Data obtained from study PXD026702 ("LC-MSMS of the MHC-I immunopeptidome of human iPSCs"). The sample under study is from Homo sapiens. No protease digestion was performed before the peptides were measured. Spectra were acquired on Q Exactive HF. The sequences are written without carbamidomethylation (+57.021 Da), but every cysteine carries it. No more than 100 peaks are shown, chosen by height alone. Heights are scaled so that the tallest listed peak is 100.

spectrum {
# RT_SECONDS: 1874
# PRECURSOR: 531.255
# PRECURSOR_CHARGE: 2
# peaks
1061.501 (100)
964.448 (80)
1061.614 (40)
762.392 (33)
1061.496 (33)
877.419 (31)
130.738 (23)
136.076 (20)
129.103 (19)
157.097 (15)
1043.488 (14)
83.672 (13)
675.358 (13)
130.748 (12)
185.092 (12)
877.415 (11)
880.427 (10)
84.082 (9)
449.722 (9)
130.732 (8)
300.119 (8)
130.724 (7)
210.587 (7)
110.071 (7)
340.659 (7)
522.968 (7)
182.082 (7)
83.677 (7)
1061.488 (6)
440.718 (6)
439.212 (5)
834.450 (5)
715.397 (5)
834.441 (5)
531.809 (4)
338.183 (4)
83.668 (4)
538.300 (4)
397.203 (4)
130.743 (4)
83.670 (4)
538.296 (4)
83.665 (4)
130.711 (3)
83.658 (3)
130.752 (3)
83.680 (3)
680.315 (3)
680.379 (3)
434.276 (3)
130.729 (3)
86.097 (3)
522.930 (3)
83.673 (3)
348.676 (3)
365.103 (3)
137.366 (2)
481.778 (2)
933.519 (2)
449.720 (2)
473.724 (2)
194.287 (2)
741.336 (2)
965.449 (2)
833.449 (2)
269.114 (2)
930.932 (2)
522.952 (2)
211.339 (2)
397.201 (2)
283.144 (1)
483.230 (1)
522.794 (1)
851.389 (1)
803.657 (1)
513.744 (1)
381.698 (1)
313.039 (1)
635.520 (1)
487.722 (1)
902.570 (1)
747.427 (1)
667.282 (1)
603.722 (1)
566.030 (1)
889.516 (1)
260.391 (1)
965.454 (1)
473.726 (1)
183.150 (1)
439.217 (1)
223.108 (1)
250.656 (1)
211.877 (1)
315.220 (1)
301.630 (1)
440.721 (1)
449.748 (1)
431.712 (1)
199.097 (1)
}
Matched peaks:
  86.097 immonium L/I
  110.071 immonium H
  136.076 immonium Y
  157.097 a2
  182.082 y1
  185.092 b2
  269.114 y2
  300.119 b3
  338.183 y5^2
  340.659 b6^2
  381.698 y6^2
  397.201 b7^2
  431.712 b8-H2O^2
  439.212 y7^2
  440.718 b8^2
  473.724 y8-H2O^2
  538.300 y4
  675.358 y5
  680.315 b6
  762.392 y6
  877.415 y7
  880.427 b8
  964.448 y8
  965.449 y8+i
  965.454 y8+i
  1061.501 precursor
Hits: {"PSDSHRLSY": "99%"}
Mods: none | Formula: C45H68N14O16 | Theoretical neutral mass: 1060.4938 Da | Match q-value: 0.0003 | Protein match: Neuropeptide Y receptor type 1 (NPY1R, P25929) | Position in protein: 203-211 | Neutral mass: 1060.495 Da | Order not fixed by the main ion series: none